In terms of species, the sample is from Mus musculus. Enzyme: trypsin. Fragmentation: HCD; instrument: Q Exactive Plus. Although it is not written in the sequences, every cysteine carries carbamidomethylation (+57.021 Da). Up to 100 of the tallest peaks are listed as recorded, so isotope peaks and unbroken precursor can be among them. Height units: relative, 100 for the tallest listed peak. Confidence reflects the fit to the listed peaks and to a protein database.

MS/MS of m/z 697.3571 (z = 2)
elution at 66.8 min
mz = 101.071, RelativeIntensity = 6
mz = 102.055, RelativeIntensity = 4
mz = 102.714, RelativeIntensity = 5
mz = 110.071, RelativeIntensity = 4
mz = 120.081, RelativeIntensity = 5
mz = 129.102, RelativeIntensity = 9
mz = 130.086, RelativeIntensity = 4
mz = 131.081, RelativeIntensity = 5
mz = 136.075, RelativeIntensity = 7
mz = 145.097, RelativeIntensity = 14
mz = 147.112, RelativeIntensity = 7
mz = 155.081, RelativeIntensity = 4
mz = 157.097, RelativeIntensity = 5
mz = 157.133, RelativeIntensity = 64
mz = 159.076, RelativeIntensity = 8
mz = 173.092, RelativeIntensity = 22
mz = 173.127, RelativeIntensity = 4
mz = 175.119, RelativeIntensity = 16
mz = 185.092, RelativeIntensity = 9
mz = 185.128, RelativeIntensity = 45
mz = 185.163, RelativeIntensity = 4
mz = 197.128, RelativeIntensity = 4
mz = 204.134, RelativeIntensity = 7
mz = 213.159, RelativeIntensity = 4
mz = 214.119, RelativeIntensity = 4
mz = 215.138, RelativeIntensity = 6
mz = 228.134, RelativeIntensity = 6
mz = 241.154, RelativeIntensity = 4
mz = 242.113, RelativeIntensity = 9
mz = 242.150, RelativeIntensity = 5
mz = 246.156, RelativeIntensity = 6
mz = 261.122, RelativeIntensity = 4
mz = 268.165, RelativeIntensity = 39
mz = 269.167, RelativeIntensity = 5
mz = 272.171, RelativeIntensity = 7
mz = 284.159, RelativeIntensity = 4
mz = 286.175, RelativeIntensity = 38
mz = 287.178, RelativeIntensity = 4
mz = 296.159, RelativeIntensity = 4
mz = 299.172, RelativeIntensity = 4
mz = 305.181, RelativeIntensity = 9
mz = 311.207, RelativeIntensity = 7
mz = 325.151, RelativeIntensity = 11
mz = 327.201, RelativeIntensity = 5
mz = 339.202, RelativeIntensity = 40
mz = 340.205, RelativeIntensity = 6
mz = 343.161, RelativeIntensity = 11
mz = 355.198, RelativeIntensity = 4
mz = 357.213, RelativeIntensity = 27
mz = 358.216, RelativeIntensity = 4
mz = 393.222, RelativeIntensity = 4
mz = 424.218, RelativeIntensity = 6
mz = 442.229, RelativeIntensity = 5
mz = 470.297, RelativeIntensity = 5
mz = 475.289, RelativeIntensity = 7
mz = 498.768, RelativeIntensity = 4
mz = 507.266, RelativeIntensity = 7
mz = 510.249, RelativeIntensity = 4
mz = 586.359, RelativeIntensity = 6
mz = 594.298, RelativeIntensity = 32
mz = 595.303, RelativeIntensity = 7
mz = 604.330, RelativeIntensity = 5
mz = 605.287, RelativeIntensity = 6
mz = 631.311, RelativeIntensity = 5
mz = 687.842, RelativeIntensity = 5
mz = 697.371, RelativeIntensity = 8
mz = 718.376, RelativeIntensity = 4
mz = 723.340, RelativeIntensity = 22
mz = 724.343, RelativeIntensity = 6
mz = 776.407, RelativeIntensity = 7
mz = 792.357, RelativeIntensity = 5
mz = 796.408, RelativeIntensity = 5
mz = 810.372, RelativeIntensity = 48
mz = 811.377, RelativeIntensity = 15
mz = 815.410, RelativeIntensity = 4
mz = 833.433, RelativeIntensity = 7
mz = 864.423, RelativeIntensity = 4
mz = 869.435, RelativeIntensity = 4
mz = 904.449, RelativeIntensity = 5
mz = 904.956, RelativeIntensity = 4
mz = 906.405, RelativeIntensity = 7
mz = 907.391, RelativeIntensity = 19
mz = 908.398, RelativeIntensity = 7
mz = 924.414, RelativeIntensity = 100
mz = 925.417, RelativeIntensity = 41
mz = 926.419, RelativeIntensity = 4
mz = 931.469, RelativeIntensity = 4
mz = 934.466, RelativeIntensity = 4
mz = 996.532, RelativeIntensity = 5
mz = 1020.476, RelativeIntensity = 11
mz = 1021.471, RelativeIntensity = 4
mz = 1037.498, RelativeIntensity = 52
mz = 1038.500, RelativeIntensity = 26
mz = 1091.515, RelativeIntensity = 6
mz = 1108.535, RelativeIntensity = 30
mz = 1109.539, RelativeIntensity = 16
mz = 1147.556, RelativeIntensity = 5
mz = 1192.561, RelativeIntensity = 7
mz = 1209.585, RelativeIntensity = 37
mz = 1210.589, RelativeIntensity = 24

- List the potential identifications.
  AITALNSESNFAR 99%

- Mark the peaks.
  175.119 = y1 +R, 246.156 = y2 +A, 393.222 = y3 +F, 507.266 = y4 +N, 594.298 = y5 +S, 723.340 = y6 +E, 810.372 = y7 +S, 924.414 = y8 +N, 1037.498 = y9 +L, 1108.535 = y10 +A, 1209.585 = y11 +T, 185.128 = b2 +AI, 286.175 = b3 +T, 357.213 = b4 +A, 470.297 = b5 +L, 792.357 = y7-H2O, 906.405 = y8-H2O, 907.391 = y8-NH3, 1020.476 = y9-NH3, 510.249 = y9-H2O++, 1091.515 = y10-NH3, 1192.561 = y11-NH3, 268.165 = b3-H2O, 339.202 = b4-H2O, 869.435 = b9-H2O, 157.133 = a2, 145.097 = int(TA-CO), 155.081 = int(TA-H2O), 173.092 = int(TA), 197.128 = int(IT-H2O), 215.138 = int(IT), 228.134 = int(LN), 299.172 = int(ALN), 102.055 = imm. E, 120.081 = imm. F, 269.167 = b3-H2O isotope, 287.178 = b3 isotope, 340.205 = b4-H2O isotope, 358.216 = b4 isotope, 595.303 = y5 isotope, 724.343 = y6 isotope, 811.377 = y7 isotope, 908.398 = y8-NH3 isotope, 925.417 = y8 isotope, 926.419 = y8 2nd isotope, 1021.471 = y9-NH3 isotope, 1038.500 = y9 isotope, 1109.539 = y10 isotope, 1210.589 = y11 isotope

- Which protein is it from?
  Citrate synthase, mitochondrial (Cs, Q9CZU6), residues 171 to 183.